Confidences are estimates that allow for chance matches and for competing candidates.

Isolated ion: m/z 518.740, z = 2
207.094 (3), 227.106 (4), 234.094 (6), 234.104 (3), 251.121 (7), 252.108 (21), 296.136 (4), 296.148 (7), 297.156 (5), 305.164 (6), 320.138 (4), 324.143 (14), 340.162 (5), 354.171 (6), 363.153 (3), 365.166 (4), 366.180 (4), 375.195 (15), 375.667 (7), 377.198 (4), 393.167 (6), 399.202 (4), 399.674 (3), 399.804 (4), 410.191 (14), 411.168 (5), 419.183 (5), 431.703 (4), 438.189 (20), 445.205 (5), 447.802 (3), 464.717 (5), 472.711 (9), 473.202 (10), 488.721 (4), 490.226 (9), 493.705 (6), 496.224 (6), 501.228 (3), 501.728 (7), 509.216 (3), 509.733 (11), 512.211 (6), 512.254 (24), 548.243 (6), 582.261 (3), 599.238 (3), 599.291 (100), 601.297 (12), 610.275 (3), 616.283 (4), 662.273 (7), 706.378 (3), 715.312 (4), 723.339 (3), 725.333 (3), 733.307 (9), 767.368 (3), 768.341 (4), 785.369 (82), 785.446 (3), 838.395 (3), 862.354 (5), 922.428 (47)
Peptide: GGHWSHAER (prob. 99%)
Formula: C44H61N17O13
Protein: Gluconate 2-dehydrogenase (CCNA_02230, A0A0H3C9W1)
Taxon: Caulobacter vibrioides
Interpreted peaks: y5 (599.29); y6 (785.37); y7 (922.43); y4 (512.25); b3 (252.11); b4 (438.19); y3 (375.20); int. HW (324.14); a4 (410.19); precursor-H2O++ (509.73); b7 (733.31); y8++ (490.23); int. HW-CO (296.15); b6 (662.27); b3-H2O (234.09); b8 (862.35); int. SHA (296.14); y6-NH3 (768.34); b7-H2O (715.31); y5-NH3 (582.26); y6-H2O (767.37)

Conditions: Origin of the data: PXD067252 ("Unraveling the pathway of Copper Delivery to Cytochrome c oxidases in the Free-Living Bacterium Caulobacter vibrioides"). The sample originates from Caulobacter vibrioides NA1000. Experimental condition: strain: NA1000; material: whole cells. Protease for the digest: trypsin. Spectra were acquired on timsTOF Pro.